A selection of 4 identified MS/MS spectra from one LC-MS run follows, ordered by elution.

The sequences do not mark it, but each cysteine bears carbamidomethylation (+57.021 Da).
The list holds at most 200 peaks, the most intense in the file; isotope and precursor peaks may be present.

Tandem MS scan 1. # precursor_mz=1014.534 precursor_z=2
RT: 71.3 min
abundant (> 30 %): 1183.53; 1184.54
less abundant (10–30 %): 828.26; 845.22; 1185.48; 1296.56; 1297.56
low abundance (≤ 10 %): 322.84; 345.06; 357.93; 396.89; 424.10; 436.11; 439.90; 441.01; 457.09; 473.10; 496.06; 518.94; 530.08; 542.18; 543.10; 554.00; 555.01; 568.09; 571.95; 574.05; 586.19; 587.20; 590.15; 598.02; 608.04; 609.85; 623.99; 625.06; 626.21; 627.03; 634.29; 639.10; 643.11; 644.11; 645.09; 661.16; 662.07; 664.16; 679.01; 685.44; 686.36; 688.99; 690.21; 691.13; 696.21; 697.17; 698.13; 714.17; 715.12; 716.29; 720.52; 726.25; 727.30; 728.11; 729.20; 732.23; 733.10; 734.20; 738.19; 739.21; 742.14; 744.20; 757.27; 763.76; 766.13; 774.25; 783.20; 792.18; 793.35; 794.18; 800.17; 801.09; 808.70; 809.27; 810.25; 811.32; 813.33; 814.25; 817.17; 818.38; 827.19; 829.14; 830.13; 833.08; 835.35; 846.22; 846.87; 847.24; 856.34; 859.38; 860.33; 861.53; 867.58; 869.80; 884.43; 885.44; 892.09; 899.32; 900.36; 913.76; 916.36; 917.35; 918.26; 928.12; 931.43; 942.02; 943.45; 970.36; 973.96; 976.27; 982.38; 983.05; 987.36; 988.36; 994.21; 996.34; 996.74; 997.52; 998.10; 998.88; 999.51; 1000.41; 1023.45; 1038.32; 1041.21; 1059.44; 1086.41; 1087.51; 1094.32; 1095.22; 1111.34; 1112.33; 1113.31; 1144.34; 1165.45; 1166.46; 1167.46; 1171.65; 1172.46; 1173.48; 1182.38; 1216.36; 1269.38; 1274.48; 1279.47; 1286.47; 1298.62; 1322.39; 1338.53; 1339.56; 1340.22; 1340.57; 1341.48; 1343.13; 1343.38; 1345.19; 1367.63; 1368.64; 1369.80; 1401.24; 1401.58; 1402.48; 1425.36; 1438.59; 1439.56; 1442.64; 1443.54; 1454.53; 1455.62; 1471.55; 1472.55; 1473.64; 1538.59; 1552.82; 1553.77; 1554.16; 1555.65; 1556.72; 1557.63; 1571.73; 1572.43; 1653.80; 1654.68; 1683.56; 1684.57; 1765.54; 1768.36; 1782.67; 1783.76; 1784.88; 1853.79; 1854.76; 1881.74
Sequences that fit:
* AMATTNAALPSDAQVIGAVAR (confidence 0.99)
Modified residues: none | Monoisotopic mass: 2027.0470 Da | Explained intensity: 56% | Stretches of unproven order: A1-A7, P10-S11, D12-V15, G17-R21
Assignments: y5 (473.10), y6 (586.19), y6 isotope (587.20), b7-H2O (643.11), b8-H2O (714.17), b8-NH3 (715.12), b8-NH3 isotope (716.29), b9-H2O (827.19), b9-NH3 (828.26), b9-NH3 isotope (829.14), b9 (845.22), b9 isotope (846.22), y10 (999.51), y10 isotope (1000.41), y12 (1183.53), y12 isotope (1184.54), y13 (1296.56), y13 isotope (1297.56), y14 (1367.63), y14 isotope (1368.64)

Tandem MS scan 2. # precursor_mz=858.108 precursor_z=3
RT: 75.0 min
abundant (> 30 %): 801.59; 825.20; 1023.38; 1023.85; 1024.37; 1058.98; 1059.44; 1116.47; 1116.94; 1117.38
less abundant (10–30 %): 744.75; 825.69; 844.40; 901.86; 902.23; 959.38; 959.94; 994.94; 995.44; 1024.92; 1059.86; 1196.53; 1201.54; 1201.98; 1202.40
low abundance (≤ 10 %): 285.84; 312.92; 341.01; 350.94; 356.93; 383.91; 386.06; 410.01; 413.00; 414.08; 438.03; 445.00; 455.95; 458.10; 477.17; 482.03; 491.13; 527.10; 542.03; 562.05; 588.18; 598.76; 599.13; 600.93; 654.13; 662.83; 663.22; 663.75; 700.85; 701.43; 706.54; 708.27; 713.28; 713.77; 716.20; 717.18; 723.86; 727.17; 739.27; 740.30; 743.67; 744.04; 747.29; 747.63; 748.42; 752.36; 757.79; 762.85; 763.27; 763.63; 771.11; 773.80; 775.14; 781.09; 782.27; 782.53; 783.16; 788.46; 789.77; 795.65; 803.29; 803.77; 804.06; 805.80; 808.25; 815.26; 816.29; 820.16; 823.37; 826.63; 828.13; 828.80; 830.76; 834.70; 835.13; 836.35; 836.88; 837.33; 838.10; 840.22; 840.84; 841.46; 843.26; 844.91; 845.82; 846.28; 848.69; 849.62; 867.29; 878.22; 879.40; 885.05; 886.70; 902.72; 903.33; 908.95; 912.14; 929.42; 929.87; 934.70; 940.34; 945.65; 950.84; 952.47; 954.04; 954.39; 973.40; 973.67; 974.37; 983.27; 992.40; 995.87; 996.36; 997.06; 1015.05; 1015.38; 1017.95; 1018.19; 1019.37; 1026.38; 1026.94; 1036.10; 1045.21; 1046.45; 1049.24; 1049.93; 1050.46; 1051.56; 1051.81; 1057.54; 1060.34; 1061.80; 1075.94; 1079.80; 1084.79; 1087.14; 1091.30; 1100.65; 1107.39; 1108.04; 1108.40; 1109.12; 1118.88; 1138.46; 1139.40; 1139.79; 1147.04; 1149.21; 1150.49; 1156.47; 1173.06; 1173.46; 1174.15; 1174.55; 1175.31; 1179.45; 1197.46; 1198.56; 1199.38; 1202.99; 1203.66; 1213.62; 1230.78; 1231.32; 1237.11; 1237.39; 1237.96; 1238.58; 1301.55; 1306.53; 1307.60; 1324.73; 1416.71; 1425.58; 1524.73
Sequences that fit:
* VAGIDAGADDYVTKPFHVEEVLAR (confidence 0.99)
Modified residues: none | Monoisotopic mass: 2571.2969 Da | Explained intensity: 31% | Stretches of unproven order: Y11-T13, P15-R24
Assignments: y10++ (599.13), y20+++ (744.75), y22+++ (801.59), y23+++ (825.20), y14++ (844.40), y15++ (902.23), y16++ (959.94), y17++ (994.94), y18++ (1023.85), y19++ (1058.98), y20++ (1116.47), y21++ (1173.46), y10 (1196.53), y10 isotope (1197.46), y22++ (1201.98), y11 (1324.73)

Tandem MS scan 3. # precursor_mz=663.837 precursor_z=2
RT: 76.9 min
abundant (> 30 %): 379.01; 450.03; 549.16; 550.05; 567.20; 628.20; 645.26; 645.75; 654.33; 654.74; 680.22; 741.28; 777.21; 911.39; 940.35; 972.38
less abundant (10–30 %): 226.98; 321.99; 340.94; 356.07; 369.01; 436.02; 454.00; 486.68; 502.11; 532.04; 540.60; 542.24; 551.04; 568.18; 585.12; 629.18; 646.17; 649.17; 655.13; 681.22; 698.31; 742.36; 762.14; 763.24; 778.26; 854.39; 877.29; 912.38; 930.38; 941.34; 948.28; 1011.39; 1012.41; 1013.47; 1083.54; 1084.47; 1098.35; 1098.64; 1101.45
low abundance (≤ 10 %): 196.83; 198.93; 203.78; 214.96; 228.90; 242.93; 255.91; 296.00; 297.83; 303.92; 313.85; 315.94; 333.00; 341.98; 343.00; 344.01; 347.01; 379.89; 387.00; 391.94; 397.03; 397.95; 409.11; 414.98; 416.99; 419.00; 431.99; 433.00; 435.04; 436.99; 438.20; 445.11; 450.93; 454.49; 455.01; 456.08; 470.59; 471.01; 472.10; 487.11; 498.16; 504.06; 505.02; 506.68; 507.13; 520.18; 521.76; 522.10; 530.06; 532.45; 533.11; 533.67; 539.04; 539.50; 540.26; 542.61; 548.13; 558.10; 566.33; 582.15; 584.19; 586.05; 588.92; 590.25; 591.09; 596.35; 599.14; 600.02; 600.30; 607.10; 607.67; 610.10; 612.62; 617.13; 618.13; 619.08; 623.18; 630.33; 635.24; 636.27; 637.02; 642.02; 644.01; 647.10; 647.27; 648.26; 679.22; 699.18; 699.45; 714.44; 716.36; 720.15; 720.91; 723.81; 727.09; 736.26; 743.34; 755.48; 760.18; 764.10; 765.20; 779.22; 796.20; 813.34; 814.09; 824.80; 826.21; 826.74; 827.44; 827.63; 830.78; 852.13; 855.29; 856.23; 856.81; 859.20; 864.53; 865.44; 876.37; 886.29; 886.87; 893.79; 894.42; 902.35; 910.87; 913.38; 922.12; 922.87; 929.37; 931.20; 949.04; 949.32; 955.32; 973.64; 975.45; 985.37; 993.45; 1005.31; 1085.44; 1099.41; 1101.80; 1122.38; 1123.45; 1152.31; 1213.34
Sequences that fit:
* LDSAYLDVAGFR (confidence 0.99)
Modified residues: none | Monoisotopic mass: 1325.6616 Da | Explained intensity: 24% | Stretches of unproven order: L1-D2, L6-D7
Assignments: b2 (228.90), b3 (315.94), y2 (321.99), b4-H2O (369.01), y3 (379.01), y3 isotope (379.89), b4 (387.00), y4 (450.03), y4 isotope (450.93), a5 (522.10), b5-H2O (532.04), y5 (549.16), prec-H2O++ (654.74), y7 (777.21), b8 (877.29), b9-H2O (930.38), b9-H2O isotope (931.20), y8 (940.35), y8 isotope (941.34), b9 (948.28), b10 (1005.31), y9 (1011.39), y10 (1098.35), b11 (1152.31)

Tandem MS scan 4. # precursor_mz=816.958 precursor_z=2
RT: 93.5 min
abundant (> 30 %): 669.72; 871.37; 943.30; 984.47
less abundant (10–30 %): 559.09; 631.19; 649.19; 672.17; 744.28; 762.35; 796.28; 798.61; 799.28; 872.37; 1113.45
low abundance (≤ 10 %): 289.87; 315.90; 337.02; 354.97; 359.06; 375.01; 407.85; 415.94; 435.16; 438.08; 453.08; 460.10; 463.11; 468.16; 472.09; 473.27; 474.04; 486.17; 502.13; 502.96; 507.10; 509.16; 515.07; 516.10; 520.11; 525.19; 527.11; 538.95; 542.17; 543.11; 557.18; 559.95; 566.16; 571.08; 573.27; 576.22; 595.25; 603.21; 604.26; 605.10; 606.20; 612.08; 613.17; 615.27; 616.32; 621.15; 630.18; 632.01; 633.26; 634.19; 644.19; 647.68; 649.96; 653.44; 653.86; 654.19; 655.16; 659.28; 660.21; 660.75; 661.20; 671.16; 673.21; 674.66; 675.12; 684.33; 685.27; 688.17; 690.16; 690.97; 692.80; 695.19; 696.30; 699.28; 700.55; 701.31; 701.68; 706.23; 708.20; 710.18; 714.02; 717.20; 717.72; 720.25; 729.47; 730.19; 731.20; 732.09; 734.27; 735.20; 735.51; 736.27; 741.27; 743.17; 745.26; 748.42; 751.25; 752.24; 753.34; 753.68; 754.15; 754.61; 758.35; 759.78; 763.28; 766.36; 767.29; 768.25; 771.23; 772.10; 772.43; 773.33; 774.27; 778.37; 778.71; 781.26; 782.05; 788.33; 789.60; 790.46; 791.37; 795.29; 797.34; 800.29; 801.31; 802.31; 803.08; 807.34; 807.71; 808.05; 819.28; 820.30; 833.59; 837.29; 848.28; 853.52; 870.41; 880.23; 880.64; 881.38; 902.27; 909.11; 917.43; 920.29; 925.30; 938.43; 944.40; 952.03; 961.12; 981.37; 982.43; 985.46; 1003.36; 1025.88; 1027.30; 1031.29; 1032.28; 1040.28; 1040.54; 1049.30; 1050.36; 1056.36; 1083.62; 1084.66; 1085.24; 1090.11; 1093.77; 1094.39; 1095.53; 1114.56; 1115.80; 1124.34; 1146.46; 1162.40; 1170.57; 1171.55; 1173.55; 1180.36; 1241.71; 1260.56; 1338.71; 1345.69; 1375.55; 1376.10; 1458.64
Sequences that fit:
* FFPASVLGPSGITAIR (confidence 0.99)
Modified residues: none | Monoisotopic mass: 1631.9035 Da | Explained intensity: 40% | Stretches of unproven order: P3-A4, G8-S10, G11-I12, T13-I15
Assignments: y4 (460.10), b4 (463.11), b6-H2O (631.19), b6-H2O isotope (632.01), b6 (649.19), y14++ (669.72), b7-H2O (744.28), b7-H2O isotope (745.26), b7 (762.35), b7 isotope (763.28), y8-H2O (796.28), b8-H2O (801.31), b8-H2O isotope (802.31), y9 (871.37), y9 isotope (872.37), y10 (984.47), b10 (1003.36), y11 (1083.62), y11 isotope (1084.66), y12 (1170.57), y12 isotope (1171.55), b12 (1173.55), y14 (1338.71), b15 (1458.64)

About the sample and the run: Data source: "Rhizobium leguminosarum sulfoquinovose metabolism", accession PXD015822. Sample: Rhizobium cf. leguminosarum. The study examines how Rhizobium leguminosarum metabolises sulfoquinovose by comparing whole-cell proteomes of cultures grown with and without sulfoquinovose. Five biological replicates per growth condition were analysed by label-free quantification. Sample conditions: material: whole cell lysate; treatment: sulfoquinovose. Protein cleavage by trypsin. The mass spectrometer used was LTQ Orbitrap Elite, with CID as the fragmentation method. Fragment m/z values are accurate only to about 0.5.